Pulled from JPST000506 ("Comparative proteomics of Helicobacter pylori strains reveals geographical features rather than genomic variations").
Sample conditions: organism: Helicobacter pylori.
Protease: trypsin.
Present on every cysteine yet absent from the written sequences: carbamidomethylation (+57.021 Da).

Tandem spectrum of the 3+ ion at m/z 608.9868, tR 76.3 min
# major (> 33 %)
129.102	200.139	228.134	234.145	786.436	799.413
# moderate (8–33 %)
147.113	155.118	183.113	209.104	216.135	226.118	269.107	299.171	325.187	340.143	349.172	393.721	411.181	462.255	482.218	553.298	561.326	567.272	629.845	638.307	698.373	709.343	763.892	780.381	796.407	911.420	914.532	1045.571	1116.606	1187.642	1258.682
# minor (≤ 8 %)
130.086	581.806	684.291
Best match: NIAMHAAAMKPQVLDSK
Posterior probability: 0.99
Mods: none
Formula: C78H133N23O23S2
Error: -0.0 ppm
Bonds covered: 14 of 16
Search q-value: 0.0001
Protein: Elongation factor Ts (tsf, A0A438ZK45)
Protein's organism: Helicobacter pylori
Precursor neutral mass: 1823.939 Da
Residues whose order the peaks leave open: N1-I2, P11-Q12
Identified fragments:
* 147.113 = y1 +K
* 234.145 = y2 +S
* 349.172 = y3 +D
* 462.255 = y4 +L
* 561.326 = y5 +V
* 786.436 = y7 +PQ
* 393.721 = y7^2
* 914.532 = y8 +K
* 1045.571 = y9 +M
* 1116.606 = y10 +A
* 1187.642 = y11 +A
* 1258.682 = y12 +A
* 629.845 = y12^2
* 698.373 = y13^2 +H
* 763.892 = y14^2 +M
* 799.413 = y15^2 +A
* 228.134 = b2 +NI
* 299.171 = b3 +A
* 567.272 = b5 +MH
* 638.307 = b6 +A
* 709.343 = b7 +A
* 780.381 = b8 +A
* 911.420 = b9 +M
* 796.407 = b15^2
* 129.102 = y1-18
* 130.086 = y1-17
* 216.135 = y2-18
* 200.139 = a2
* 209.104 = int HA
* 226.118 = int PQ
* 269.107 = int MH
* 325.187 = int PQV
* 340.143 = int AMH
* 411.181 = int AMHA
* 553.298 = int PQVLD